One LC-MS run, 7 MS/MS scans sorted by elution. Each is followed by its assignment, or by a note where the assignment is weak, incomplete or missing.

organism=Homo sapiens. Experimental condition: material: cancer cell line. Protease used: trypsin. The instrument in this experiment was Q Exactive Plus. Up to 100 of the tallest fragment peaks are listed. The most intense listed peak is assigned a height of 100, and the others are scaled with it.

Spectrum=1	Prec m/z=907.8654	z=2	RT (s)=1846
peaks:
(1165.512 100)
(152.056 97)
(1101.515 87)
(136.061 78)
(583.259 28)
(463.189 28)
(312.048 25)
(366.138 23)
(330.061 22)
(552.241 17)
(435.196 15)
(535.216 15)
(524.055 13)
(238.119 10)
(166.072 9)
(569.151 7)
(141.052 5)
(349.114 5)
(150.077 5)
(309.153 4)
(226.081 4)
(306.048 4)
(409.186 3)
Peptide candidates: unassigned

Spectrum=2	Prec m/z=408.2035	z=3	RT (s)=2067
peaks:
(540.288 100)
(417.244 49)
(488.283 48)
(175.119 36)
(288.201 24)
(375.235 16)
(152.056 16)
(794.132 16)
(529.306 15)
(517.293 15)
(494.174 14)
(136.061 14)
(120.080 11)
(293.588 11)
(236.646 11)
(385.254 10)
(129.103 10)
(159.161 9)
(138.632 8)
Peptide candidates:
1) LY[Phospho]HSLGPVTR, uncertain
2) LYHS[Phospho]LGPVTR, outside chance
Localization is not certain.
Protein match: Ras-specific guanine nucleotide-releasing factor RalGPS2 (RALGPS2, Q86X27)
Annotation under the best match: 175.119 [y1]; 236.646 [y4++]; 375.235 [y3]; 494.174 [b3]; 529.306 [y5]

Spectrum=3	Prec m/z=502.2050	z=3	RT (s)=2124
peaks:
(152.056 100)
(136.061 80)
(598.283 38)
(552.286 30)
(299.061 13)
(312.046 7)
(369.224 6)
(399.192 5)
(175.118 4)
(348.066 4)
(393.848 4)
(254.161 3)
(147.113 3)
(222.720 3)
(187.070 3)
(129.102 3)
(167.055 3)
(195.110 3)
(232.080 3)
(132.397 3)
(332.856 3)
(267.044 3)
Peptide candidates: not identified

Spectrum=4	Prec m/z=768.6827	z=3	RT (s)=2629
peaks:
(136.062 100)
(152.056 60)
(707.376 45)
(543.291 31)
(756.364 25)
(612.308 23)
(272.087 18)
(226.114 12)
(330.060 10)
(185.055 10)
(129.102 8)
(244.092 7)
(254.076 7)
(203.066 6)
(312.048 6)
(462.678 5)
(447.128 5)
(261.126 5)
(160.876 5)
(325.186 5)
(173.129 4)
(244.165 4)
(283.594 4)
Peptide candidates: no reliable match

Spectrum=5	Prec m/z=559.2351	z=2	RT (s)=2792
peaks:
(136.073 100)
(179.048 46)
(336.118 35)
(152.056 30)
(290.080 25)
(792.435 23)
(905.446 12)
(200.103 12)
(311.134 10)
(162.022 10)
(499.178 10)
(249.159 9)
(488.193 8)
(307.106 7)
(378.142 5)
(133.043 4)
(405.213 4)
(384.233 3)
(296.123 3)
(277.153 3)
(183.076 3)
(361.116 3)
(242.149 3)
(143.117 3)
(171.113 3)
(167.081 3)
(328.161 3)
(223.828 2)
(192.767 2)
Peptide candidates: unknown

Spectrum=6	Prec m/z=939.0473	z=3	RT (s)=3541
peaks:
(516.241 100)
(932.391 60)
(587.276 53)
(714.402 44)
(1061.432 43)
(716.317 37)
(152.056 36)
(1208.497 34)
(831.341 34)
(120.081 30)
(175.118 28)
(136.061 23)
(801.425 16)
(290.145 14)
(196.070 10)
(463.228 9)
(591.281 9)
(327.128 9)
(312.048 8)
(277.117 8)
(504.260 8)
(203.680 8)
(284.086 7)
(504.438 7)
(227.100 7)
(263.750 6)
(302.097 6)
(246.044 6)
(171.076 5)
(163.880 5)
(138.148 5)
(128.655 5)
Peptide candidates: unknown

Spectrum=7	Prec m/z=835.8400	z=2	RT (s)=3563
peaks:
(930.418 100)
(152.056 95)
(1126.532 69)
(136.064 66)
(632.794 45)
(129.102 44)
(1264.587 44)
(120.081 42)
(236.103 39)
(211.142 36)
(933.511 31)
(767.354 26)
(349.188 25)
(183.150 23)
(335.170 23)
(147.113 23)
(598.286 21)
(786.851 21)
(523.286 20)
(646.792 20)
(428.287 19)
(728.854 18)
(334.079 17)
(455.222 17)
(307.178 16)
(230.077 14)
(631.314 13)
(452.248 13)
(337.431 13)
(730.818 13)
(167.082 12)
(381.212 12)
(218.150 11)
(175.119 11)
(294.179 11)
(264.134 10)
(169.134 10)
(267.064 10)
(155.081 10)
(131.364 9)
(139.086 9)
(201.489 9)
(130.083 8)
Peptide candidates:
1) LPS[Phospho]S[Phospho]PVYEDAASFK, secure
Theoretical neutral mass: 1669.6678 Da
Matched intensity: 42%
Protein match: Src substrate cortactin (CTTN, Q14247)
Residues the ladder does not order: L1-P2, P5-V6, E8-D9
Annotation: 120.081 [Imm-F]; 129.102 [y1-H2O]; 147.113 [y1]; 183.150 [a2]; 211.142 [b2]; 294.179 [y2]; 381.212 [y3]; 452.248 [y4]; 523.286 [y5]; 598.286 [y11-H3PO4++]; 767.354 [y7]; 786.851 [prec-H3PO4++]; 930.418 [y8]; 1126.532 [y10]